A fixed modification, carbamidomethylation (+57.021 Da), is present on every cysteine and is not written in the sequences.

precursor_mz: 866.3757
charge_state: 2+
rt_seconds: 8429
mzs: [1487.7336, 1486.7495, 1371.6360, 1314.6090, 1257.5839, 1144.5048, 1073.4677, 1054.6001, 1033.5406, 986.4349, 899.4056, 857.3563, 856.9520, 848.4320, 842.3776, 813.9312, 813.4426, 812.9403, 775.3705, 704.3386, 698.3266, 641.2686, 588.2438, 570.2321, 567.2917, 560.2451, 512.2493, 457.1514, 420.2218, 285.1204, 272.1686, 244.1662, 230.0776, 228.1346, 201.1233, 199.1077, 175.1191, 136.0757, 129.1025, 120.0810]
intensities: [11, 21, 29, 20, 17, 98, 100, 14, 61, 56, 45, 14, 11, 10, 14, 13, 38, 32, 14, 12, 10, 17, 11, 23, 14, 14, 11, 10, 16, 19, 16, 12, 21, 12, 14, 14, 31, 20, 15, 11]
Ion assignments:
175.1191	y(1)
420.2218	y(4)
567.2917	y(5)
698.3266	y(6)
842.3776	y(8)
899.4056	y(9)
986.4349	y(10)
1073.4677	y(11)
1144.5048	y(12)
1257.5839	y(13)
1314.6090	y(14)
1371.6360	y(15)
230.0776	b(3)
588.2438	b(7)
457.1514	b(6)-H2O
570.2321	b(7)-H2O
641.2686	b(8)-H2O
857.3563	parent-H2O++
228.1346	internal-GGL
120.0810	F immonium
Top hit: GDGMGGLASSGGSMFSSAR - almost certain
Mods: none; Calculated mass: 1730.7352 Da; Intensity explained: 61%; Backbone bonds with an ion: 13 of 18; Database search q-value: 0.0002; Order not shown by the fragments: G1-G3, G12-S13, S16-A18

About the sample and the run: The digesting enzyme was trypsin. Recorded with HCD fragmentation (instrument: Q Exactive).